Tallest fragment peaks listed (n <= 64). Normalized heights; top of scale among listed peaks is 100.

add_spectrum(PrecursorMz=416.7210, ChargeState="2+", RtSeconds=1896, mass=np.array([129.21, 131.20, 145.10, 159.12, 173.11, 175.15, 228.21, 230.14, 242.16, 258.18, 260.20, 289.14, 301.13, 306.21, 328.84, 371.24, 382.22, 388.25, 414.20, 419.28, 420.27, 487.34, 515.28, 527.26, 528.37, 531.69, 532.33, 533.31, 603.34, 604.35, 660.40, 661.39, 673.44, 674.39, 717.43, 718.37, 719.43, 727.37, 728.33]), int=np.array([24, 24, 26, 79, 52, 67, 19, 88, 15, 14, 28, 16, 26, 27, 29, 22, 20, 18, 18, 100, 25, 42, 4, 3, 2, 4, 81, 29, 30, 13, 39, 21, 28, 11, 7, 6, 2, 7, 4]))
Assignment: DGGAILMR
ID confidence: 0.99
Alternatives: n/a
Modified residues: none
Elemental formula: C34H61N11O11S
Theoretical neutral mass: 831.4273 Da
Precursor error: +0.2 ppm
Explained intensity: 63%
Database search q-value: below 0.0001
Organism: Homo sapiens
Precursor neutral mass: 831.427 Da
Matched peaks: 145.10 is a2 | 173.11 is b2 | 175.15 is y1 | 230.14 is b3 | 289.14 is y2-17 | 301.13 is b4 | 306.21 is y2 | 414.20 is b5 | 419.28 is y3 | 420.27 is y3+i | 515.28 is y4-17 | 527.26 is b6 | 532.33 is y4 | 533.31 is y4+i | 603.34 is y5 | 604.35 is y5+i | 660.40 is y6 | 661.39 is y6+i | 717.43 is y7

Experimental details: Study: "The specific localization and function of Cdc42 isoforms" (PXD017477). Species of origin: Homo sapiens. Recorded for this sample: strain: HEK; material: cell lysate; extract: GFP-Trap immunoprecipitation, on-bead trypsin/LysC digest; time: 2 days after transfection. For digestion, trypsin was used. Recorded with HCD fragmentation (instrument: Orbitrap Fusion). Fragment m/z values are accurate only to about 0.5.